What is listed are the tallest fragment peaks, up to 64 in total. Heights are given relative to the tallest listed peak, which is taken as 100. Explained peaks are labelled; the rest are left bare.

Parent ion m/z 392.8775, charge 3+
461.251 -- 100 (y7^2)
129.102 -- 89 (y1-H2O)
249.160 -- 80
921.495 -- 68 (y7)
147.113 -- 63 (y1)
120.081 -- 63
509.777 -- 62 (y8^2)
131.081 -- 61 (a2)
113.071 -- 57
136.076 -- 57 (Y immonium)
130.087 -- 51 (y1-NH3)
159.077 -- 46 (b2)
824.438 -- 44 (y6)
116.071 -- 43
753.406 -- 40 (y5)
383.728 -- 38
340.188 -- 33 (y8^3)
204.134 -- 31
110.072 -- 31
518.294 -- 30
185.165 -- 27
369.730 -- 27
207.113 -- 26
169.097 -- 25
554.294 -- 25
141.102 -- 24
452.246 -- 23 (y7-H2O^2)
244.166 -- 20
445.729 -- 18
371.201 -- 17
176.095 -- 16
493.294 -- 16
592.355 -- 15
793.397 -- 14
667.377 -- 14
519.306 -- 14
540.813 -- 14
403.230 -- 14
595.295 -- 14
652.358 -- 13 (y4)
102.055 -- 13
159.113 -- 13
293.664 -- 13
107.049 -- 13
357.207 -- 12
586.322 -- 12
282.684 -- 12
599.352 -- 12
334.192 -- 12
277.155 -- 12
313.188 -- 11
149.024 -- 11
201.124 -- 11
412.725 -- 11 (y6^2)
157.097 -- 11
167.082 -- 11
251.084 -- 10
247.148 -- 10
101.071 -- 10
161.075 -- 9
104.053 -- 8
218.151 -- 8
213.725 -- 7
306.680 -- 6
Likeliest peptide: ASPPATYRWK (99%)
Molecular formula: C55H81N15O14
Cleavages seen: 6 of 9
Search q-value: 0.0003
From protein: Contactin-2 (Cntn2, Q61330)
Precursor neutral mass: 1175.611 Da
Residues the ladder does not order: A1-S2, Y7-W9

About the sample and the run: Species: Mus musculus. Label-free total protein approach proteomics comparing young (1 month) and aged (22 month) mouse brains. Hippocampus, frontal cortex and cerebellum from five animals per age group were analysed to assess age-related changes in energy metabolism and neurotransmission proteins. Experimental condition: strain: C57BL/10J; extract: SDS lysate, MED FASP LysC and trypsin digest. Proteins were subjected to digestion with trypsin. The instrument in this experiment was Q Exactive HF; ions were fragmented by HCD.